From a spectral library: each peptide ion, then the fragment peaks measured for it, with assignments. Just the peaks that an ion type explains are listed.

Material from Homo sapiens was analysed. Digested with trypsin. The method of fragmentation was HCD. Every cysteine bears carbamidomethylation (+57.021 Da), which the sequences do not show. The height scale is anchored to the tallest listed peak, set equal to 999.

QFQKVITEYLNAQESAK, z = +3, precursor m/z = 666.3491
> 120.081 (595) <imm(F)>
> 129.102 (999) <y1-H2O>
> 136.076 (530) <imm(Y)>
> 147.113 (293) <y1>
> 201.123 (173) <y2-NH3>
> 305.182 (54) <y3>
> 633.322 (74) <y6>
> 730.347 (51) <y7-NH3>
> 747.363 (204) <y7>
> 860.450 (103) <y8>
> 957.511 (40) <b8-NH3>
> 1152.557 (28) <y10>
> 1253.609 (17) <y11>
> 1349.663 (19) <y12-NH3>
Confidence: firm